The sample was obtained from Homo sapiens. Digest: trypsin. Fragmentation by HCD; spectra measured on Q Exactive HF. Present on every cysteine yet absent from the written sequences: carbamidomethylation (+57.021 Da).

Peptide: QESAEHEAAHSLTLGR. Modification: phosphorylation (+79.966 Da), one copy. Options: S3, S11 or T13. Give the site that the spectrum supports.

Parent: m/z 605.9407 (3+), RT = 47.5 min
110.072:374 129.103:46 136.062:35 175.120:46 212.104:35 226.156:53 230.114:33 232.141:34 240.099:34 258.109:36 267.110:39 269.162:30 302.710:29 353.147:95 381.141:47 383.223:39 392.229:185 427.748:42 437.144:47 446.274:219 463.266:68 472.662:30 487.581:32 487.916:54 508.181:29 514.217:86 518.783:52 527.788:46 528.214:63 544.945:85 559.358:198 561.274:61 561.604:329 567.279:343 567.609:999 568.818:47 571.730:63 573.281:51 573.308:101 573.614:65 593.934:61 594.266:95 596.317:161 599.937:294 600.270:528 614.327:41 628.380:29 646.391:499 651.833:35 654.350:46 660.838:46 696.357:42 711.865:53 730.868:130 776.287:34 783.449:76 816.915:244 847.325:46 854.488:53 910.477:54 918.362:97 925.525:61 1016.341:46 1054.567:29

Modified at S3: QES[Phospho]AEHEAAHSLTLGR. There is a fit between y7^2 at 392.229, y11^2 at 596.317 and y6 at 646.391 and S3, and none between y7^2 at 392.229, y11^2 at 596.317 and y6 at 646.391 and S11. The assignment to S3 agrees with y4 at 446.274, y5 at 559.358 and y6 at 646.391, while the assignment to T13 does not.

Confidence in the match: very high
Marked peaks:
| m/z | ion |
|---|---|
| 110.072 | imm(H) |
| 175.120 | y1 |
| 230.114 | a2 |
| 232.141 | y2 |
| 240.099 | b2-H2O |
| 258.109 | b2 |
| 267.110 | EH internal |
| 383.223 | y7-H2O^2 |
| 392.229 | y7^2 |
| 427.748 | y8^2 |
| 437.144 | b7-H2O^2 |
| 446.274 | y4 |
| 463.266 | y9^2 |
| 472.662 | b8-H2O^2 |
| 508.181 | b9-H2O^2 |
| 518.783 | y10-H2O^2 |
| 527.788 | y10^2 |
| 559.358 | y5 |
| 573.281 | p-H3PO4^3 |
| 573.614 | p-H3PO4^3+i |
| 596.317 | y11^2 |
| 599.937 | p-H2O^3 |
| 600.270 | p-NH3^3 |
| 628.380 | y6-H2O |
| 646.391 | y6 |
| 651.833 | y12-H2O^2 |
| 660.838 | y12^2 |
| 696.357 | y13^2 |
| 730.868 | y14-H3PO4^2 |
| 783.449 | y7 |
| 854.488 | y8 |
| 925.525 | y9 |
| 1016.341 | b9-NH3 |
| 1054.567 | y10 |